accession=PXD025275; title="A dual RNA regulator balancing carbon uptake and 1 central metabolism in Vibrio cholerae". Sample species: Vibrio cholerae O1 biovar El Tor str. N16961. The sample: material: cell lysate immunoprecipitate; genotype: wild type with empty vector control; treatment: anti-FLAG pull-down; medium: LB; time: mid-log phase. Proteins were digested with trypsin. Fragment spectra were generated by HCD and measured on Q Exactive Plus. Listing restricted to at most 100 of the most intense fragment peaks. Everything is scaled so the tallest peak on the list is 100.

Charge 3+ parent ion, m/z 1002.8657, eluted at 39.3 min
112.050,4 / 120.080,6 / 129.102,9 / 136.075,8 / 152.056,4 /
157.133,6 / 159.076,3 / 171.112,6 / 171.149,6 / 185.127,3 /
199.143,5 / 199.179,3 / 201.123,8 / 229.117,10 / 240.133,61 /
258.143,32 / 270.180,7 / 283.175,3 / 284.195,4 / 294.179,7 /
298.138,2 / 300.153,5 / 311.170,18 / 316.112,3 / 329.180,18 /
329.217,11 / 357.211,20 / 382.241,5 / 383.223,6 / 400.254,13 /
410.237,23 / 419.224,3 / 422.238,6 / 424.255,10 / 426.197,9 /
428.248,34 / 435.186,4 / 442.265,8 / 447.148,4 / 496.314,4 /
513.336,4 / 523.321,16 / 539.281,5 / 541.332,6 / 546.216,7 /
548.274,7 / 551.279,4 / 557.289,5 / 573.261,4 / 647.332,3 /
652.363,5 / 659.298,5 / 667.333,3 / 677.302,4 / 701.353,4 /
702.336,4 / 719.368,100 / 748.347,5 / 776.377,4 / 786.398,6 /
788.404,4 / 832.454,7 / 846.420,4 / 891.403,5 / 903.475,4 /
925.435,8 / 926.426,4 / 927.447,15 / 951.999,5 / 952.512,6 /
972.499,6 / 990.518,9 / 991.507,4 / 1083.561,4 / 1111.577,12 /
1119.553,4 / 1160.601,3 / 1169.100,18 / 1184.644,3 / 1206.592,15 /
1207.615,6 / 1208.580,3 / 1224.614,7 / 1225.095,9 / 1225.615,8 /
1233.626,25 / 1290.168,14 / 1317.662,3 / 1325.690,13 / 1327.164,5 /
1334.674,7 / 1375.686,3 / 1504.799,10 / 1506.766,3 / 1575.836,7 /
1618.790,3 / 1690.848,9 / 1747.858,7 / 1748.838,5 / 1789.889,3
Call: GTVVAIEN[+0.9840]GYVLVDAGLKSESAIPAEQFK
Certainty: 95%
Modified residues: deamidation on N8
Calculated monoisotopic mass: 3005.5597 Da
Precursor error: +5.2 ppm
Intensity explained: 70%
Bonds covered: 21 of 28
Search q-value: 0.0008
Protein's organism: Vibrio cholerae
Observed mass: 3005.575 Da
Stretches of unproven order: G1-T2, G9-V11, L12-V13, G16-L17, P24-A25, F28-K29
Explained peaks:
719.37  y(6)
240.13  b(3)-H2O
428.25  b(5)
258.14  b(3)
1233.63  y(23)^2
410.24  b(5)-H2O
357.21  b(4)
1169.10  y(22)^2
523.32  b(6)-H2O
1206.59  y(11)
1290.17  y(24)^2
400.25  a(5)
1325.69  y(25)^2
1111.58  y(21)^2
329.22  a(4)
1504.80  y(14)
990.52  y(9)
129.10  y(1)-H2O
1690.85  y(16)
1225.10  y(23)-NH3^2
426.20  internal-PAEQ
201.12  internal-TV
136.08  Y immonium
1575.84  y(15)
832.45  y(7)
1224.61  y(23)-H2O^2
1334.67  y(12)
294.18  y(2)
270.18  internal-VVA
120.08  F immonium
422.24  y(3)
972.50  y(9)-H2O
171.15  internal-VV-CO
541.33  b(6)
171.11  internal-VA
157.13  internal-AI-CO
952.00  y(18)^2
199.14  internal-VV
652.36  b(7)-H2O
284.20  internal-VAI
573.26  internal-PAEQF
551.28  y(4)
513.34  a(6)
702.34  y(6)-NH3
701.35  y(6)-H2O
435.19  internal-N[+0.9840]GYV
903.48  y(8)
1119.55  y(10)
185.13  internal-AI
1317.66  y(12)-NH3
159.08  b(2)
298.14  internal-PAE